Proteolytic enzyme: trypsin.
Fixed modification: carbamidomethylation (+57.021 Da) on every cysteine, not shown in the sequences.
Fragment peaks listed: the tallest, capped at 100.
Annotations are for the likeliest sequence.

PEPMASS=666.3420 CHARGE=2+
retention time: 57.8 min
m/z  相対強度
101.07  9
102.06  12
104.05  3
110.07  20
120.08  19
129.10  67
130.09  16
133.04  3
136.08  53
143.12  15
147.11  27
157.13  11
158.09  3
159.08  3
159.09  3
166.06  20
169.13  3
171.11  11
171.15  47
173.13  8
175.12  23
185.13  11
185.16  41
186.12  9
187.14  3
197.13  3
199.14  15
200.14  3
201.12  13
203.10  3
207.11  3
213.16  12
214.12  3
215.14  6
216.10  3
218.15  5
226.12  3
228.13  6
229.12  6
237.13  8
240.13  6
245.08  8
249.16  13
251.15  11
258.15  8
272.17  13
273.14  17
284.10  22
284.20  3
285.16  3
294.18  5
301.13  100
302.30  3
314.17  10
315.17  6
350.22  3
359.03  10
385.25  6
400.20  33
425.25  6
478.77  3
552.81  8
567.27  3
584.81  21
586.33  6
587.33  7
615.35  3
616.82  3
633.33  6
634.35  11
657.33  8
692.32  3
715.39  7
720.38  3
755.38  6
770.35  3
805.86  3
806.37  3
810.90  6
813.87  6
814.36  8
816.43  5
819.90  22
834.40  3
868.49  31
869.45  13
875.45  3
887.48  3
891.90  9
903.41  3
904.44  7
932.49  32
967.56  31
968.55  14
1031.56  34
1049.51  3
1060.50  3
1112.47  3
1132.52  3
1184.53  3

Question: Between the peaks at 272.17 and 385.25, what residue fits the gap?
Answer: The spacing comes out at 113.08. That corresponds to leucine or isoleucine (L/I), residue mass 113.08.

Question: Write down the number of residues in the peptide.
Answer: Length: 11 residues.

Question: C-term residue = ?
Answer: The residue is arginine (R).

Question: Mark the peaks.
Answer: 175.12 is y1 +R, 272.17 is y2 +P, 385.25 is y3 +I, 932.49 is y8, 1031.56 is y9 +V, 584.81 is y10(2+) +H, 301.13 is b2 +YH, 400.20 is b3 +V, 1060.50 is b9, 158.09 is y1-NH3, 868.49 is y8-CH4SO, 967.56 is y9-CH4SO, 552.81 is y10-CH4SO(2+), 273.14 is a2, 657.33 is parent-H2O(2+), 240.13 is internal VGT-H2O, 258.15 is internal VGT, 102.06 is imm. E, 104.05 is imm. M, 110.07 is imm. H, 136.08 is imm. Y

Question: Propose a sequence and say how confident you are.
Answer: YHVGTM[+15.9949]IEIPR
How sure: very high